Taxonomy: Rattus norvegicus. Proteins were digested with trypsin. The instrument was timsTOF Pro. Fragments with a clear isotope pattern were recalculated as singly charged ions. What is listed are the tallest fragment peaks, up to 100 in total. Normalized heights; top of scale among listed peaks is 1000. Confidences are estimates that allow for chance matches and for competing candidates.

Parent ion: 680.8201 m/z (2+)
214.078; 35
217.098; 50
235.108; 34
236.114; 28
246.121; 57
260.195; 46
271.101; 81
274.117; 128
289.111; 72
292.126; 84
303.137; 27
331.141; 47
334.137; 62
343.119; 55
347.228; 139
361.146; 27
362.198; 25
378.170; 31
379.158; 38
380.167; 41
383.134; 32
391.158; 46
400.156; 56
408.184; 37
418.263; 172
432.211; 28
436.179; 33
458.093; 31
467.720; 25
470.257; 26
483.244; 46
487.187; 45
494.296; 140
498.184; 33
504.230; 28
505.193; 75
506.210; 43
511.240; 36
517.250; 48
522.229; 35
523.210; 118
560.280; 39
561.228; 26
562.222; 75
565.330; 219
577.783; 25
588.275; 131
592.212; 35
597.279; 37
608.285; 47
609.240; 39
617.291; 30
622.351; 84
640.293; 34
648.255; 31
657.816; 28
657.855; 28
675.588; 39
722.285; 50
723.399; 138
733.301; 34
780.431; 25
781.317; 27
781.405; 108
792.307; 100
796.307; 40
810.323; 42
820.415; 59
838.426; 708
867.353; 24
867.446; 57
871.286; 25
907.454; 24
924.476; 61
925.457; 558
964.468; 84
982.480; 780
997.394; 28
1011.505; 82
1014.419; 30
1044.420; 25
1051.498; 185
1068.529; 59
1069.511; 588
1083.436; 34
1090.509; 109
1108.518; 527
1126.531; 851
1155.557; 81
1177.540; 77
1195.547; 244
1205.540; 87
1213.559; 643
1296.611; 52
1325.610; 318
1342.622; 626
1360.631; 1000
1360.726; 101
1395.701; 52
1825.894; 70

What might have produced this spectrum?
FSGSGSGKDYSLR
Reliability: fairly confident

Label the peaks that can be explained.
- 781.405: y6
- 838.426: y7
- 925.457: y8
- 982.480: y9
- 1069.511: y10
- 1126.531: y11
- 1213.559: y12
- 235.108: b2
- 292.126: b3
- 379.158: b4
- 436.179: b5
- 523.210: b6
- 820.415: y7-H2O
- 907.454: y8-H2O
- 964.468: y9-H2O
- 483.244: y9-NH3++
- 1051.498: y10-H2O
- 1108.518: y11-H2O
- 1195.547: y12-H2O
- 217.098: b2-H2O
- 274.117: b3-H2O
- 361.146: b4-H2O
- 505.193: b6-H2O
- 562.222: b7-H2O
- 408.184: a5
- 1360.631: precursor
- 289.111: int SGSG